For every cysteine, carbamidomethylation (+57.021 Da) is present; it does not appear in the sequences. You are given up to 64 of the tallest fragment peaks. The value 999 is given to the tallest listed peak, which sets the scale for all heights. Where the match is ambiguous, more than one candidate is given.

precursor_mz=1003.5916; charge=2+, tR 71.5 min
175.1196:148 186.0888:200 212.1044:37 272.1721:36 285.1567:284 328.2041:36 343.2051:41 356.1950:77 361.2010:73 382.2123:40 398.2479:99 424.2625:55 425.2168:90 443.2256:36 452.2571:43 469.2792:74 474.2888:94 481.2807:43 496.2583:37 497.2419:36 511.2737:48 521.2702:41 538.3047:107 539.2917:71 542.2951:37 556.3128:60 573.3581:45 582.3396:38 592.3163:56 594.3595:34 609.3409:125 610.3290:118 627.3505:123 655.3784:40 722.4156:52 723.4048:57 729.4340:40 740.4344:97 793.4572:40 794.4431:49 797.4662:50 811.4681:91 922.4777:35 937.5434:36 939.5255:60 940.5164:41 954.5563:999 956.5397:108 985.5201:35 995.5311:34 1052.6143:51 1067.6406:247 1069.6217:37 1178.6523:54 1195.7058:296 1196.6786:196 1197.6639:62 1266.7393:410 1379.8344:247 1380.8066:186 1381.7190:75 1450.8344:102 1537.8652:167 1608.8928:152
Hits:
#1 ANVIASALAQIPQK(fo)VLWR (90%)
Chemical formula: C92H152N26O24; Matched intensity: 72%; Backbone bonds with an ion: 14 of 17; From protein: UDP-glucuronosyltransferase 2B7 (UGT2B7, P16662); Stretches of unproven order: A1-N2, I4-A5, P12-Q13
Fragment annotation: y1 = 175.1196 | b2 = 186.0888 | b3 = 285.1567 | y2 = 361.2010 | internal PQK(fo) = 382.2123 | b5-NH3 = 452.2571 | b5 = 469.2792 | y3 = 474.2888 | internal PQK(fo)V = 481.2807 | b6-H2O = 538.3047 | b6-NH3 = 539.2917 | b6 = 556.3128 | y4 = 573.3581 | internal PQK(fo)VL = 594.3595 | b7-H2O = 609.3409 | b7-NH3 = 610.3290 | b7 = 627.3505 | b8-H2O = 722.4156 | b8-NH3 = 723.4048 | y5 = 729.4340 | b8 = 740.4344 | b9-H2O = 793.4572 | b9-NH3 = 794.4431 | b9 = 811.4681 | y7-NH3 = 937.5434 | b10 = 939.5255 | y7 = 954.5563 | b11 = 1052.6143 | y8 = 1067.6406 | y9-NH3 = 1178.6523 | y9 = 1195.7058 | y10 = 1266.7393 | y11 = 1379.8344 | y12 = 1450.8344 | y13 = 1537.8652

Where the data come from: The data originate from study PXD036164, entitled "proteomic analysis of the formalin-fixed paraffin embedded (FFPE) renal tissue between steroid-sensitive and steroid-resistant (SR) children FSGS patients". Source organism: Homo sapiens. Sample conditions: material: kidney biopsy, formalin-fixed paraffin-embedded; clinical group: focal segmental glomerulosclerosis (children). Proteolysis was carried out with trypsin. Spectra were acquired by HCD fragmentation; the instrument was Q Exactive HF.